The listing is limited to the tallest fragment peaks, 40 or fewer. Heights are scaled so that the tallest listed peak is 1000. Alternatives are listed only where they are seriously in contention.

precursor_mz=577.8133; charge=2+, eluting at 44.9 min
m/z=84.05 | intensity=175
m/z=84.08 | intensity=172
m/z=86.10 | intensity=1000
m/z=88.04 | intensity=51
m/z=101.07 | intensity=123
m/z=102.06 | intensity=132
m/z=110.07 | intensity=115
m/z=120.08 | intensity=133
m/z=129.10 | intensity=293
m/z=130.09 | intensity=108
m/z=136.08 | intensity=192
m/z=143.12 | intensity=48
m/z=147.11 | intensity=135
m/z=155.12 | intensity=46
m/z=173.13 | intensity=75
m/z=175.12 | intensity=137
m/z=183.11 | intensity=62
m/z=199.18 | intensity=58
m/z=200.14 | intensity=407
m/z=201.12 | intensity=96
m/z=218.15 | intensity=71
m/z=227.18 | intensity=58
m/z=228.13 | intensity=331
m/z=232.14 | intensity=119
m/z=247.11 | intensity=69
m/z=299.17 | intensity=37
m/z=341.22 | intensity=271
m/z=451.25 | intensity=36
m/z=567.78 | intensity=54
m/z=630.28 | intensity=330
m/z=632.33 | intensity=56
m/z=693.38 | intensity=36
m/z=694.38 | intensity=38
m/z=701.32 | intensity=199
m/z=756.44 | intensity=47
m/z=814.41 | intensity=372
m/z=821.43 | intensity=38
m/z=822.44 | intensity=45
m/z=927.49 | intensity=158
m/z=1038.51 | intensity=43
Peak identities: 175.12 is y(1), 232.14 is y(2), 630.28 is y(6), 701.32 is y(7), 814.41 is y(8), 927.49 is y(9), 228.13 is b(2), 341.22 is b(3), 200.14 is a(2), 199.18 is int(LI-CO), 227.18 is int(LI), 84.05 is immonium E-H2O, 86.10 is immonium L/I, 88.04 is immonium D, 102.06 is immonium E
Potential peptides:
#1 NLILAPGEDGR (0.99)
Formula: C49H83N15O17 | Monoisotopic mass: 1153.6091 Da | Mass error: +2.5 ppm | Explained intensity: 64% | Bond coverage: 6 of 10 | Observed mass: 1153.612 Da | Order taken from the database: N1-L2, P6-D9

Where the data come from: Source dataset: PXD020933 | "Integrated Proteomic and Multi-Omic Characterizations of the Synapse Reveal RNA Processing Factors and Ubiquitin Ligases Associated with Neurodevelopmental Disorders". The study covers Homo sapiens and Mus musculus. PSD fractionation (sucrose/Triton/deoxycholate) or antibody immunoprecipitation from cortex lysate; SDS-PAGE, gel slices trypsin-digested, peptides extracted, stage-tip desalting; nanoLC (EASY-nLC1200) on Q Exactive Plus Orbitrap. Recorded for this sample: strain: hiPSC-derived induced neurons; material: induced neurons; time: 3 weeks; extract: postsynaptic density fraction. The digest was prepared with trypsin. Fragmentation used: HCD.